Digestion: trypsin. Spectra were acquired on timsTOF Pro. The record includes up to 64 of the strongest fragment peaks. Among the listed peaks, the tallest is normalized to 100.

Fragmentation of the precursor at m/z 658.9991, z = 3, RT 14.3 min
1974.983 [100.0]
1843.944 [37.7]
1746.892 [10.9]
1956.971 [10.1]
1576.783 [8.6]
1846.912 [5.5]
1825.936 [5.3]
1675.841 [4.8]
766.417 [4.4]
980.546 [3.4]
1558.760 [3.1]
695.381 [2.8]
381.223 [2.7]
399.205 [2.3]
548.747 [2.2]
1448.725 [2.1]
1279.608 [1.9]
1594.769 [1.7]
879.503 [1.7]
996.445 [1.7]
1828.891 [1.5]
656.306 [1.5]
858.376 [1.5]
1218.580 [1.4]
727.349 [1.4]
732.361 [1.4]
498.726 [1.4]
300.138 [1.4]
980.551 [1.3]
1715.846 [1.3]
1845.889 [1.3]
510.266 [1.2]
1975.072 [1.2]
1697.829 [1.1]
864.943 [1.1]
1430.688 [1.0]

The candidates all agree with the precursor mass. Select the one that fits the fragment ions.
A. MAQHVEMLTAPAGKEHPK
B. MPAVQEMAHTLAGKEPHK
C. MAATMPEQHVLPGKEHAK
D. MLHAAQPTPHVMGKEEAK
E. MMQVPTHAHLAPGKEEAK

Select B (MPAVQEMAHTLAGKEPHK). Tally of matched b and y ions: 7 for A, 18 for B, 5 for C, 2 for D and 2 for E.

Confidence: very strong, 99%
Fragment assignments:
300.14 → b3
381.22 → y3
399.21 → b4
510.27 → y4
548.75 → b10++
656.31 → b6
695.38 → y6
766.42 → y7
858.38 → b8
864.94 → y16-H2O++
879.50 → y8
980.55 → y9
1448.73 → y13
1576.78 → y14
1594.77 → b15
1675.84 → y15
1746.89 → y16
1825.94 → y17-H2O
1828.89 → b17
1843.94 → y17
1974.98 → parent